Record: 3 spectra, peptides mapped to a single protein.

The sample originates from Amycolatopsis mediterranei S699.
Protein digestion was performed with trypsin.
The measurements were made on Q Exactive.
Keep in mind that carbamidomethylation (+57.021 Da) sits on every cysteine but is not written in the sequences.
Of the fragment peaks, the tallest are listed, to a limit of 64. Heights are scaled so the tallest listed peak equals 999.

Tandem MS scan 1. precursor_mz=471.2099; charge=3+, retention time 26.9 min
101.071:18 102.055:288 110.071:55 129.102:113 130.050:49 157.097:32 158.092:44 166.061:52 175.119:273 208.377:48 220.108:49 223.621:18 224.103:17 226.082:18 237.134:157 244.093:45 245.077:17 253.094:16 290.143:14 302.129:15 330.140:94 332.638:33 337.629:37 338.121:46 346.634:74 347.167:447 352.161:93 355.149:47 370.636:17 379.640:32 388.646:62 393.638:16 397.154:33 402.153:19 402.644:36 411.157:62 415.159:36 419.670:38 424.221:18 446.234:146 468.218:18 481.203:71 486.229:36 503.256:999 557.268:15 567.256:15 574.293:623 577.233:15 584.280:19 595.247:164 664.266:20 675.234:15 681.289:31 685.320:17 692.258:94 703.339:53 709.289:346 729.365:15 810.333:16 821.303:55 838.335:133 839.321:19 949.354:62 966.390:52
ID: VHDENNEAGVGDR
P(correct): 0.99
Labelled peaks: 102.06 = immonium E, 110.07 = immonium H, 129.10 = int. GV-CO, 157.10 = int. GV, 158.09 = y1-NH3, 175.12 = y1, 223.62 = y4²⁺, 226.08 = int. EN-H2O, 237.13 = b2, 244.09 = int. EN, 245.08 = int. DE, 253.09 = int. HD, 290.14 = y2, 330.14 = y3-NH3, 346.63 = b6-NH3²⁺, 347.17 = y3, 352.16 = b3, 355.15 = b6²⁺, 411.16 = b7-NH3²⁺, 419.67 = b7²⁺, 446.23 = y4, 481.20 = b4, 486.23 = y5-NH3, 503.26 = y5, 557.27 = y6-NH3, 574.29 = y6, 577.23 = b5-H2O, 595.25 = b5, 681.29 = a6, 685.32 = y7-H2O, 692.26 = b6-NH3, 703.34 = y7, 709.29 = b6, 810.33 = a7, 821.30 = b7-NH3, 838.34 = b7, 949.35 = b9-NH3, 966.39 = b9

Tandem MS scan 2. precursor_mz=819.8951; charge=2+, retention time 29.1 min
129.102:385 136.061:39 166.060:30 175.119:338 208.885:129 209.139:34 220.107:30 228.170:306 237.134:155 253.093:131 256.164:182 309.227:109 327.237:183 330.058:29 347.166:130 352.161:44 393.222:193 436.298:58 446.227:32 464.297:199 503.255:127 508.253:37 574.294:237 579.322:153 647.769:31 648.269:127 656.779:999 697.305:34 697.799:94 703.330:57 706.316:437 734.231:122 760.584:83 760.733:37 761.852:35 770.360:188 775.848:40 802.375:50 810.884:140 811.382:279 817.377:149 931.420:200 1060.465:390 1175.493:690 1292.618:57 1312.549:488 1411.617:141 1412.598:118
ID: VKVHDENNEAGVGDR
P(correct): 0.99
Labelled peaks: 175.12 = y1, 209.14 = int. VH-CO, 228.17 = b2, 237.13 = int. VH, 253.09 = int. HD, 309.23 = b3-H2O, 327.24 = b3, 347.17 = y3, 352.16 = int. VHD, 464.30 = b4, 503.26 = y5, 574.29 = y6, 579.32 = b5, 647.77 = y12-H2O²⁺, 648.27 = y12-NH3²⁺, 656.78 = y12²⁺, 697.31 = y13-H2O²⁺, 697.80 = y13-NH3²⁺, 703.33 = y7, 706.32 = y13²⁺, 761.85 = y14-NH3²⁺, 770.36 = y14²⁺, 810.88 = precursor-H2O²⁺, 811.38 = precursor-NH3²⁺, 817.38 = y8, 931.42 = y9, 1060.47 = y10, 1175.49 = y11, 1292.62 = b12, 1312.55 = y12, 1411.62 = y13

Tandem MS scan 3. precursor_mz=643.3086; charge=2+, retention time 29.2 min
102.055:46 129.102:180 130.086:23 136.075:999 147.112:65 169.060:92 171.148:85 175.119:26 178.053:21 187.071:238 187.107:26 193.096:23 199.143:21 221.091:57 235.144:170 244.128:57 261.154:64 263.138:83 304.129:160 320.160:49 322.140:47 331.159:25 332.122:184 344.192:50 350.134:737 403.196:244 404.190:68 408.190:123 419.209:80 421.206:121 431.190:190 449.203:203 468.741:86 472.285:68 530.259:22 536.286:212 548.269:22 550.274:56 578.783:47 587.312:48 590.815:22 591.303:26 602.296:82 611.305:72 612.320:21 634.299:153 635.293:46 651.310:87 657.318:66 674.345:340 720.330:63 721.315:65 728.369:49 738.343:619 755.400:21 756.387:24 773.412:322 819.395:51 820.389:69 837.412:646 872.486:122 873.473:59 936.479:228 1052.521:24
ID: EGYVVSDKM[Oxidation]NK
P(correct): 0.99
Labelled peaks: 102.06 = a1, 129.10 = y1-H2O, 130.09 = y1-NH3, 136.08 = immonium Y, 147.11 = y1, 169.06 = b2-H2O, 171.15 = int. VV-CO, 187.07 = b2, 187.11 = int. VS, 193.10 = int. GY-CO, 199.14 = int. VV, 221.09 = int. GY, 235.14 = int. YV-CO, 244.13 = y2-NH3, 261.15 = y2, 263.14 = int. YV, 320.16 = int. GYV, 322.14 = a3, 331.16 = int. SDK, 332.12 = b3-H2O, 344.19 = y3-CH4SO, 350.13 = b3, 408.19 = y3, 419.21 = y7²⁺, 421.21 = a4, 431.19 = b4-H2O, 449.20 = b4, 468.74 = y8²⁺, 472.29 = y4-CH4SO, 530.26 = b5-H2O, 536.29 = y4, 548.27 = b5, 550.27 = y9²⁺, 578.78 = y10²⁺, 587.31 = y5-CH4SO, 611.31 = precursor-CH4SO²⁺, 634.30 = precursor-H2O²⁺, 651.31 = y5, 674.35 = y6-CH4SO, 720.33 = y6-H2O, 721.32 = y6-NH3, 738.34 = y6, 773.41 = y7-CH4SO, 819.40 = y7-H2O, 820.39 = y7-NH3, 837.41 = y7, 872.49 = y8-CH4SO, 936.48 = y8

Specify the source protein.
Small ribosomal subunit protein uS17 (rpsQ, A0A9R0U646).

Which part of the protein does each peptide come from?
EGYVVSDKMNK (18-28), VKVHDENNEAGVGDR (53-67), VHDENNEAGVGDR (55-67).

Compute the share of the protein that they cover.
Coverage = 26/92 residues = 28%.